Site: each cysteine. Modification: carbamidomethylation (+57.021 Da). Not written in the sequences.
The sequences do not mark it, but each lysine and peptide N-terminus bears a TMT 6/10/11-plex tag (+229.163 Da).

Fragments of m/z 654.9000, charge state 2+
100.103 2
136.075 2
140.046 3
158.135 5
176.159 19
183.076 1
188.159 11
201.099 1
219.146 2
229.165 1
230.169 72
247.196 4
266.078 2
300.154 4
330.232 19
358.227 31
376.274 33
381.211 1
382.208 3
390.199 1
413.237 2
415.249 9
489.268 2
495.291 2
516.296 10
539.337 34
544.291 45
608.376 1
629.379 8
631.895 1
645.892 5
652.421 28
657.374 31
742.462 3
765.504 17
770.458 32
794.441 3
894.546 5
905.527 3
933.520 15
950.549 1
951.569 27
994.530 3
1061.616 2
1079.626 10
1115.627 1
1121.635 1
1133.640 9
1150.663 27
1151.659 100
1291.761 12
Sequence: QGEILYK
Confidence: firm
Calculated monoisotopic mass: 1307.7855 Da
Precursor error: -0.0 ppm
Source protein: EF-hand domain-containing protein (NEMVEDRAFT_v1g184228, A7S0P5)
Taxon: Nematostella vectensis
Neutral mass: 1307.785 Da
Explained peaks:
230.169 intact tag
544.291 b3
539.337 y2
376.274 y1
770.458 b5
358.227 b1
657.374 b4
652.421 y3
951.569 y6
330.232 a1
765.504 y4
933.520 b6
516.296 a3
415.249 b2
629.379 a4
645.892 p-H2O^2
894.546 y5
300.154 int GEI
742.462 a5
905.527 a6
136.075 immonium Y
413.237 int GEIL

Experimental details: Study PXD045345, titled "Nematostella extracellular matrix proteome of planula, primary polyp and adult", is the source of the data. The sample derives from Nematostella vectensis. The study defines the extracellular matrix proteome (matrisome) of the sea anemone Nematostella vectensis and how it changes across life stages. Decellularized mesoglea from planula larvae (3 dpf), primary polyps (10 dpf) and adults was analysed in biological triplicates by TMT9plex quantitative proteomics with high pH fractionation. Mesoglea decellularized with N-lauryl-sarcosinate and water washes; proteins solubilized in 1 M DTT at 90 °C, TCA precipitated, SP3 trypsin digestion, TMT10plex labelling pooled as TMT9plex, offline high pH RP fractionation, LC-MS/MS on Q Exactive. Conditions of this sample: material: decellularized mesoglea (extracellular matrix). For digestion, trypsin was used. Instrument: Q Exactive.